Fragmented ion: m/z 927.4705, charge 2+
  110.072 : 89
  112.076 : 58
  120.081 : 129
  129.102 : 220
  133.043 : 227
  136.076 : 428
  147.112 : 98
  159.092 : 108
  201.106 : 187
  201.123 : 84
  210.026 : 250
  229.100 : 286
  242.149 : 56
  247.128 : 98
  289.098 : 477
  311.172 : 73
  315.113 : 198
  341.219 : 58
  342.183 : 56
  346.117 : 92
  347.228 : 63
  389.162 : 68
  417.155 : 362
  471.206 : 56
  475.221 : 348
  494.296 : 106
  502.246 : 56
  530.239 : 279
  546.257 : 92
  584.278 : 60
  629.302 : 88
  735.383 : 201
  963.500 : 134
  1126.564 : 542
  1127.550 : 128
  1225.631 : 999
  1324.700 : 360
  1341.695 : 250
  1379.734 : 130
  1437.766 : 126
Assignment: GAC(+57.02)GALVVYDITSAESLK, 99%
Mods: carbamidomethylation on C3; Formula: C80H132N20O28S; Theoretical neutral mass: 1852.9241 Da; Error: +1.3 ppm; Matched intensity: 65%; Cleavages seen: 10 of 17; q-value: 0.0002; Source protein: Ras-related protein rab-5 (Tb10.389.0550, Q388V0); Residues: 102-119; Species: Trypanosoma brucei; Order not fixed by the main ion series: G1-C3, D10-I11, T12-E15, S16-L17
Interpreted peaks:
  110.072 : 89 = ?
  112.076 : 58 = ?
  120.081 : 129 = ?
  129.102 : 220 = y1-H2O
  133.043 : 227 = immonium C(cam)
  136.076 : 428 = immonium Y
  147.112 : 98 = y1
  159.092 : 108 = ?
  201.106 : 187 = ?
  201.123 : 84 = SL internal
  210.026 : 250 = ?
  229.100 : 286 = ?
  242.149 : 56 = GAL internal
  247.128 : 98 = ?
  289.098 : 477 = b3
  311.172 : 73 = ?
  315.113 : 198 = ?
  341.219 : 58 = GALV internal
  342.183 : 56 = ?
  346.117 : 92 = b4
  347.228 : 63 = y3
  389.162 : 68 = a5
  417.155 : 362 = b5
  471.206 : 56 = ?
  475.221 : 348 = ?
  494.296 : 106 = ?
  502.246 : 56 = a6
  530.239 : 279 = b6
  546.257 : 92 = ?
  584.278 : 60 = ?
  629.302 : 88 = b7
  735.383 : 201 = y7
  963.500 : 134 = y9
  1126.564 : 542 = y10
  1127.550 : 128 = ?
  1225.631 : 999 = y11
  1324.700 : 360 = y12
  1341.695 : 250 = ?
  1379.734 : 130 = ?
  1437.766 : 126 = y13

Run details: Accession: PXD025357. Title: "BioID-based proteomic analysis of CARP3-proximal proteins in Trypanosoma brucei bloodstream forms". Sample species: Trypanosoma brucei. Experimental condition: material: cells; time: bloodstream form. Protein digestion was performed with trypsin. Instrument of acquisition: Q Exactive. Processing: isotope clusters collapsed and converted to charge 1; other peaks left as measured.